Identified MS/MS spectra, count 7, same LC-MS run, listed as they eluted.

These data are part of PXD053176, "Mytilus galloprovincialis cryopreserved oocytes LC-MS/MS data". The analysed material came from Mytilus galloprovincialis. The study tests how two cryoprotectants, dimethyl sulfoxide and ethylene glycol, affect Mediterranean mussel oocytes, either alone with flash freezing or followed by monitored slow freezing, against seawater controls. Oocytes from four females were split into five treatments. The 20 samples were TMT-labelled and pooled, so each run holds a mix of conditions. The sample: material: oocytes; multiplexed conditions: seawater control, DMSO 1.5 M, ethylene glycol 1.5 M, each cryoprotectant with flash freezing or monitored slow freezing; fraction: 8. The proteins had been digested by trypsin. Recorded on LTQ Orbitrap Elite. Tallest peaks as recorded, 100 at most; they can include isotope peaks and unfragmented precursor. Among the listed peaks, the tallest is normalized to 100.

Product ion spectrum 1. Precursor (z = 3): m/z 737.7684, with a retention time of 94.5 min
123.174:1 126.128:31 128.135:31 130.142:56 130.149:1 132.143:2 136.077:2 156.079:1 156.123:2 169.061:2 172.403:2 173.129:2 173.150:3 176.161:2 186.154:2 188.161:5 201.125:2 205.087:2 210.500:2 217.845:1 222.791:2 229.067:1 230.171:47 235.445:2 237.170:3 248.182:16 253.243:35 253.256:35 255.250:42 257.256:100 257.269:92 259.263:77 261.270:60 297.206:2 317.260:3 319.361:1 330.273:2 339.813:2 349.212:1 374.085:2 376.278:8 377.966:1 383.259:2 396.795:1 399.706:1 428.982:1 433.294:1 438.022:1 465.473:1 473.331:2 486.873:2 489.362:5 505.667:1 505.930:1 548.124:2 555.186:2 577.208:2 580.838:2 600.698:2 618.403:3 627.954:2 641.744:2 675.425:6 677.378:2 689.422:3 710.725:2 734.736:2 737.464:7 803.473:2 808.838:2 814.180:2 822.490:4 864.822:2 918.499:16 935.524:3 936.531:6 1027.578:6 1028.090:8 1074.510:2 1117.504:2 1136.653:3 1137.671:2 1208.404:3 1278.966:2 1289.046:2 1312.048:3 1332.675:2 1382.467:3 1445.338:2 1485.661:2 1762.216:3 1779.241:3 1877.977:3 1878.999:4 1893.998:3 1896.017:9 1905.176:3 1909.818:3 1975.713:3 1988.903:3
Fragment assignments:
m/z 376.278: y1 +K[TMT6plex]
m/z 489.362: y2 +L
m/z 618.403: y3 +E
m/z 675.425: y4 +G
m/z 822.490: y5 +F
m/z 936.531: y6 +N
m/z 201.125: b2 +IS
m/z 689.422: b4 +MK[TMT6plex]
m/z 803.473: b5 +N
m/z 918.499: b6 +D
m/z 173.129: a2
m/z 230.171: intact tag
m/z 126.128: reporter
m/z 128.135: reporter
m/z 130.142: reporter
Best match: ISMK[TMT6plex]NDK[TMT6plex]NFGELK[TMT6plex] - 90%
Matched intensity: 26% | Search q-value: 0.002 | Order taken from the database: I1-S2, M3-K4

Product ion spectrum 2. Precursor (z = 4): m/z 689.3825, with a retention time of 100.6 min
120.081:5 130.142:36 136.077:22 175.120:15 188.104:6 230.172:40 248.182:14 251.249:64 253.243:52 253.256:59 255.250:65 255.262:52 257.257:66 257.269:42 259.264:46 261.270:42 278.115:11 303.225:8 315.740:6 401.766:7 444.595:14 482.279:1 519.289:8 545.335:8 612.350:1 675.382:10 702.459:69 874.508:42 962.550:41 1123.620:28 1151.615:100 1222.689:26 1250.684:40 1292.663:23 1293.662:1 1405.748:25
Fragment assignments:
m/z 175.120: y1 +R
m/z 962.550: y6
m/z 1292.663: y9 +NTD
m/z 1405.748: y10 +I
m/z 702.459: b2 +[TMT6plex]-K[TMT6plex]N[Deamidated]
m/z 874.508: b4 +GD
m/z 519.289: b5^2 +Y
m/z 1151.615: b6 +N
m/z 1250.684: b7 +V
m/z 675.382: b8^2 +V
m/z 1123.620: a6
m/z 1222.689: a7
m/z 136.077: imm Y
m/z 230.172: intact tag
m/z 130.142: reporter
m/z 1293.662: y9 isotope
Best match: [TMT6plex]-K[TMT6plex]N[Deamidated]GDYNVVINTDMNNK[TMT6plex]AR - 99%
Matched intensity: 48% | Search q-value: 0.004 | Species: Mytilus galloprovincialis | Order taken from the database: K1-N2, G3-D4, N10-D12, M13-A17

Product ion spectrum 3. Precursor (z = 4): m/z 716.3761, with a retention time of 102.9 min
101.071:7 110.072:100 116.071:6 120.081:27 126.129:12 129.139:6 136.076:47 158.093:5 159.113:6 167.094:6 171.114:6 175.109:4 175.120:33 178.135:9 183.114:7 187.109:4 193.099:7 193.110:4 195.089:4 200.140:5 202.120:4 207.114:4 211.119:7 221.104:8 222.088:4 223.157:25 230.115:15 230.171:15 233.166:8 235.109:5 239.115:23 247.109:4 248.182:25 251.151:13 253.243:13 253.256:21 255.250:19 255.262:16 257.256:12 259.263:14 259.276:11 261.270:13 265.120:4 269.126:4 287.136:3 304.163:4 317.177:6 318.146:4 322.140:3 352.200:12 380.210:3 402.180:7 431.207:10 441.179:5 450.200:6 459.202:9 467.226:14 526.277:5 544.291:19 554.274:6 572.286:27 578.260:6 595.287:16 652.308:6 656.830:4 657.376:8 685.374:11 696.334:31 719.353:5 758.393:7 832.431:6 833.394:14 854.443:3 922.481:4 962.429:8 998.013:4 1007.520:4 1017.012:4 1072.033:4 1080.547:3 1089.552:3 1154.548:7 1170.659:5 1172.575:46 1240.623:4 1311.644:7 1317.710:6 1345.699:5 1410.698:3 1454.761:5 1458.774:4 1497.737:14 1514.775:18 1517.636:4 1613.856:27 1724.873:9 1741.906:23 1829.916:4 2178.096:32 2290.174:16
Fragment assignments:
m/z 175.120: y1 +R
m/z 304.163: y2 +E
m/z 467.226: y3 +Y
m/z 595.287: y4 +Q
m/z 696.334: y5 +T
m/z 833.394: y6 +H
m/z 962.429: y7 +E
m/z 1172.575: y9 +PL
m/z 1514.775: y12 +SVR
m/z 1613.856: y13 +V
m/z 1741.906: y14 +Q
m/z 2178.096: y18
m/z 1089.552: y18^2
m/z 171.114: b2 +IG
m/z 572.286: b5 +YTH
m/z 685.374: b6 +L
m/z 832.431: b7 +F
m/z 158.093: y1-NH3
m/z 287.136: y2-NH3
m/z 450.200: y3-NH3
m/z 578.260: y4-NH3
m/z 1311.644: y10-NH3
m/z 1724.873: y14-NH3
m/z 1080.547: y18-H2O^2
m/z 554.274: b5-H2O
m/z 544.291: a5
m/z 657.376: a6
m/z 159.113: VS-CO internal
m/z 187.109: VS internal
m/z 202.120: TQ-CO internal
m/z 207.114: FS-CO internal
m/z 211.119: TH-CO internal
m/z 221.104: TH-H2O internal
m/z 223.157: HL-CO internal
m/z 230.115: TQ internal
m/z 235.109: FS internal
m/z 239.115: TH internal
m/z 247.109: YT-H2O internal
m/z 251.151: HL internal
m/z 265.120: YT internal
m/z 322.140: GYT internal
m/z 352.200: THL internal
m/z 402.180: YTH internal
m/z 459.202: GYTH internal
m/z 101.071: imm Q
m/z 110.072: imm H
m/z 120.081: imm F
m/z 136.076: imm Y
m/z 126.129: reporter
m/z 129.139: reporter
Best match: IGYTHLFSTTQVSVRPLEHTQYER - 99%
Matched intensity: 66% | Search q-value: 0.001 | Order taken from the database: I1-G2, Y3-H5, S8-T10, S13-R15, P16-L17

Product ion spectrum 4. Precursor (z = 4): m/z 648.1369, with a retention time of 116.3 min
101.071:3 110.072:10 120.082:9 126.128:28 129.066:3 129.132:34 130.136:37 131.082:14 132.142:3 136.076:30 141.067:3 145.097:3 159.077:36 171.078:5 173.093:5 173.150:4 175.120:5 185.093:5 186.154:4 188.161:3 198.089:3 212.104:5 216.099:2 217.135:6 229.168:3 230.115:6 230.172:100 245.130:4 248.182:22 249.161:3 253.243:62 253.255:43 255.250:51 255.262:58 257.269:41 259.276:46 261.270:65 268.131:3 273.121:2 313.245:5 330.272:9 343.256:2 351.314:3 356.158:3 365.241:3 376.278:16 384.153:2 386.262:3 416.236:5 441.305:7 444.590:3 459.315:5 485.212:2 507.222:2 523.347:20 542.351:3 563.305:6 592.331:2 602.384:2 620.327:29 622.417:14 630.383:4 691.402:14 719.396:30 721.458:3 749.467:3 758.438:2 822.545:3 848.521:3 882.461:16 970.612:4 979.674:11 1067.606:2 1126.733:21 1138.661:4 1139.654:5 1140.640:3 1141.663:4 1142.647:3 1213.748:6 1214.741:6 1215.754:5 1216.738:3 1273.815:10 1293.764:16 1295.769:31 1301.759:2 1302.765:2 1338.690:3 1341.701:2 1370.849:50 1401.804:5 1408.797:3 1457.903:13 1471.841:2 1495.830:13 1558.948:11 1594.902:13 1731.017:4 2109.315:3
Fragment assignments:
m/z 376.278: y1 +K[TMT6plex]
m/z 523.347: y2 +F
m/z 622.417: y3 +V
m/z 979.674: y4 +K[TMT6plex]
m/z 1126.733: y5 +F
m/z 1273.815: y6 +F
m/z 1457.903: y8 +SP
m/z 1558.948: y9 +T
m/z 1731.017: y11 +TA
m/z 159.077: b2 +TG
m/z 230.115: b3 +A
m/z 141.067: b2-H2O
m/z 212.104: b3-H2O
m/z 384.153: b5-NH3
m/z 273.121: GNT internal
m/z 630.383: GNTK[TMT6plex] internal
m/z 120.082: imm F
m/z 230.172: intact tag
m/z 126.128: reporter
m/z 129.132: reporter
m/z 130.136: reporter
Best match: TGAGNTK[TMT6plex]TATSPFFK[TMT6plex]VFK[TMT6plex] - 99%
Matched intensity: 31% | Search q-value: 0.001 | Species: Mytilus galloprovincialis | Order taken from the database: T1-G2, G4-K7, T8-A9, S11-P12

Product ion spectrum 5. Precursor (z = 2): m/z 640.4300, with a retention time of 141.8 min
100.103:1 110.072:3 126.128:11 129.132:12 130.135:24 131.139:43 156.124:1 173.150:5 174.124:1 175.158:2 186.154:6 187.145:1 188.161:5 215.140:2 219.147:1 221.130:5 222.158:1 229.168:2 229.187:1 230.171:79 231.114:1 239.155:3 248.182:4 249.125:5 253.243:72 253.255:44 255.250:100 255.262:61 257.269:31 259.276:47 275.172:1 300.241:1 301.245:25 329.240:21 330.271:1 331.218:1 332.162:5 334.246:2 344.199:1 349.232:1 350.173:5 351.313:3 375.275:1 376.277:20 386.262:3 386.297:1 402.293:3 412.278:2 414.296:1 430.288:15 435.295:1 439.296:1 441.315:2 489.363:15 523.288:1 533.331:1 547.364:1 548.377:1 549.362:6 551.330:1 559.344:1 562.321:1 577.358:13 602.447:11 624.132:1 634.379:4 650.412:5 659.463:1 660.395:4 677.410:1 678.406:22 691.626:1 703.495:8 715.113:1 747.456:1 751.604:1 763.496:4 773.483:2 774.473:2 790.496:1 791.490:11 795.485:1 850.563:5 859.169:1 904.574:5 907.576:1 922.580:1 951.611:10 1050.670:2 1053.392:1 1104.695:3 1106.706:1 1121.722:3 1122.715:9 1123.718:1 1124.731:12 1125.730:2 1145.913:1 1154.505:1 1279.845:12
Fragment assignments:
m/z 376.277: y1 +K[TMT6plex]
m/z 489.363: y2 +L
m/z 602.447: y3 +L
m/z 703.495: y4 +T
m/z 850.563: y5 +F
m/z 951.611: y6 +T
m/z 329.240: b1 +[TMT6plex]-V
m/z 430.288: b2 +T
m/z 577.358: b3 +F
m/z 678.406: b4 +T
m/z 791.490: b5 +L
m/z 904.574: b6 +L
m/z 412.278: b2-H2O
m/z 559.344: b3-H2O
m/z 660.395: b4-H2O
m/z 773.483: b5-H2O
m/z 301.245: a1
m/z 402.293: a2
m/z 549.362: a3
m/z 650.412: a4
m/z 763.496: a5
m/z 1279.845: prec
m/z 332.162: TFT-H2O internal
m/z 350.173: TFT internal
m/z 230.171: intact tag
m/z 126.128: reporter
m/z 129.132: reporter
m/z 130.135: reporter
m/z 131.139: reporter
Best match: [TMT6plex]-VTFTLLK[TMT6plex] - 99%
Matched intensity: 46% | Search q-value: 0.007 | Species: Mytilus galloprovincialis | Order taken from the database: none

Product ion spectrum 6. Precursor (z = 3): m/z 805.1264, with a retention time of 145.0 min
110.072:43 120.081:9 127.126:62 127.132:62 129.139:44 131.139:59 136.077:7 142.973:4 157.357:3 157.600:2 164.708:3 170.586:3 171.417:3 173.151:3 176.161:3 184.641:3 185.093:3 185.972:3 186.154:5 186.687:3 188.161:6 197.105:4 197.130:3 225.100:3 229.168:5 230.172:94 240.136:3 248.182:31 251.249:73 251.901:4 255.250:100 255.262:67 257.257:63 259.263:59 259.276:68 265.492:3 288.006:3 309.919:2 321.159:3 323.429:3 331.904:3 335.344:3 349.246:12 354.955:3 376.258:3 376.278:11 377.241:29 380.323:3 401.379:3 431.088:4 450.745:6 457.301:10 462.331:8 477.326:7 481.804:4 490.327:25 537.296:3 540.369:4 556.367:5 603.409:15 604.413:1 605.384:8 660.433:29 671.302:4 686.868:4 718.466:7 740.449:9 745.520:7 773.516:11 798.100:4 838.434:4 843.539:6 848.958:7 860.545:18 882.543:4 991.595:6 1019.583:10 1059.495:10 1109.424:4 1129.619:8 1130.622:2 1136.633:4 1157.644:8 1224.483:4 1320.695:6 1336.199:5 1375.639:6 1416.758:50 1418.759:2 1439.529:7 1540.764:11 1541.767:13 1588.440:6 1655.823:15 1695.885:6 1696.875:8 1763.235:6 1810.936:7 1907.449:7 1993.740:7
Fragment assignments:
m/z 376.278: y1 +K[TMT6plex]
m/z 477.326: y2 +T
m/z 605.384: y3 +Q
m/z 718.466: y4 +I
m/z 1416.758: y10
m/z 1810.936: y14
m/z 377.241: b1 +[TMT6plex]-F
m/z 490.327: b2 +L
m/z 603.409: b3 +L
m/z 660.433: b4 +G
m/z 773.516: b5 +I
m/z 860.545: b6 +S
m/z 1695.885: b13
m/z 349.246: a1
m/z 462.331: a2
m/z 745.520: a5
m/z 110.072: imm H
m/z 120.081: imm F
m/z 136.077: imm Y
m/z 230.172: intact tag
m/z 127.126: reporter
m/z 127.132: reporter
m/z 129.139: reporter
m/z 131.139: reporter
m/z 604.413: b3 isotope
m/z 1696.875: b13 isotope
Best match: [TMT6plex]-FLLGISHPYTTVDIQTK[TMT6plex] + a sodium ion in place of a proton (+21.982 Da) (site open) - 90%

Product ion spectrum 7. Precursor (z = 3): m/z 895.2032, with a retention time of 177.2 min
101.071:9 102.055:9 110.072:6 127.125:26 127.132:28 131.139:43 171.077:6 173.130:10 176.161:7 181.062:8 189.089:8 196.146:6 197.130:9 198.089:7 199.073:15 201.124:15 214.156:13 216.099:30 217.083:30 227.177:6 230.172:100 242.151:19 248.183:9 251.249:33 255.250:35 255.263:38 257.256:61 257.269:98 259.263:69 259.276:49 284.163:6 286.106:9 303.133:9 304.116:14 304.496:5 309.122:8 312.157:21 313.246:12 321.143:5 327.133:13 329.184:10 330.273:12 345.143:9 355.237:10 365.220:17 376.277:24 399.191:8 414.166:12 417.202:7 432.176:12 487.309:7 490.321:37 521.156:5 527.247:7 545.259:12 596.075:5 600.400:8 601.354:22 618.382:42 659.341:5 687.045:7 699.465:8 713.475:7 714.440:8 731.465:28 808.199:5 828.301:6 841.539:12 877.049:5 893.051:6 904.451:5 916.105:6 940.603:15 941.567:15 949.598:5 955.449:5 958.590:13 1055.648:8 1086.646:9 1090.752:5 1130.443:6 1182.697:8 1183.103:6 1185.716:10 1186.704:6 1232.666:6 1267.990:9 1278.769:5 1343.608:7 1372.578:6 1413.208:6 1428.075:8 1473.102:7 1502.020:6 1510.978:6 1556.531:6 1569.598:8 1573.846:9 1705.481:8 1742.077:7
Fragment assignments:
m/z 376.277: y1 +K[TMT6plex]
m/z 490.321: y2 +N
m/z 618.382: y3 +Q
m/z 731.465: y4 +I
m/z 958.590: y6 +NL
m/z 1086.646: y7 +Q
m/z 1185.716: y8 +V
m/z 893.051: y11^2 +LEK[TMT6plex]
m/z 949.598: y12^2 +L
m/z 201.124: b2 +IS
m/z 417.202: b4 +ES
m/z 545.259: b5 +Q
m/z 601.354: y3-NH3
m/z 714.440: y4-NH3
m/z 941.567: y6-NH3
m/z 940.603: y12-H2O^2
m/z 312.157: b3-H2O
m/z 399.191: b4-H2O
m/z 527.247: b5-H2O
m/z 173.130: a2
m/z 286.106: SES-H2O internal
m/z 304.116: SES internal
m/z 327.133: ESQ-H2O internal
m/z 329.184: SQI internal
m/z 345.143: ESQ internal
m/z 355.237: IQL internal
m/z 432.176: SESQ internal
m/z 699.465: LEK[TMT6plex]V internal
m/z 713.475: LLEK[TMT6plex] internal
m/z 101.071: imm Q
m/z 102.055: imm E
m/z 230.172: intact tag
m/z 127.125: reporter
m/z 127.132: reporter
m/z 131.139: reporter
Best match: ISESQIQLLEK[TMT6plex]VQNLIQNK[TMT6plex] - 99%
Matched intensity: 42% | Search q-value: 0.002 | Species: Mytilus galloprovincialis | Order taken from the database: I1-S2, E3-S4, I6-Q7, L9-K11, N14-L15